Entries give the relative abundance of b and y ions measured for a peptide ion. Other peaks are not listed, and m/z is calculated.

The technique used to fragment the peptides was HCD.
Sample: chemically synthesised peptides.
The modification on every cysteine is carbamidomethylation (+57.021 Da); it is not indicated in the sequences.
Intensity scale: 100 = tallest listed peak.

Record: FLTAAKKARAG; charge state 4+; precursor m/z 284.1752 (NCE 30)
251.658	6	y(5)^2+
315.706	22	y(6)^2+
351.224	27	y(7)^2+
374.215	49	y(4)
386.743	31	y(8)^2+
437.267	40	y(9)^2+
502.310	100	y(5)
630.405	29	y(6)
701.442	24	y(7)

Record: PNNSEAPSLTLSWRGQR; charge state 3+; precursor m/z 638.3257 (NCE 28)
175.119	8	y(1)
212.103	34	b(2)
326.146	14	b(3)
360.199	2	y(3)
413.178	5	b(4)
542.221	4	b(5)
613.258	3	b(6)
650.860	81	y(11)^2+
686.378	72	y(12)^2+
750.900	51	y(13)^2+
789.411	2	y(6)
794.416	57	y(14)^2+
851.437	100	y(15)^2+
908.458	68	y(16)^2+

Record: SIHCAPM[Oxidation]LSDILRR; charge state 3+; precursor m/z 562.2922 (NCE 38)
175.119	100	y(1)
201.123	17	b(2)
222.656	3	y(3)^2+
279.198	71	y(4)^2+
285.129	2	b(5)^2+
331.220	4	y(2)
333.655	9	b(6)^2+
336.711	8	y(5)^2+
338.182	51	b(3)
380.227	7	y(6)^2+
436.769	11	y(7)^2+
444.304	10	y(3)
498.213	10	b(4)
557.388	41	y(4)
558.813	22	y(9)^2+
569.250	14	b(5)
594.332	26	y(10)^2+
672.415	6	y(5)
674.347	45	y(11)^2+
742.877	14	y(12)^2+
759.447	10	y(6)
813.338	2	b(7)
872.531	5	y(7)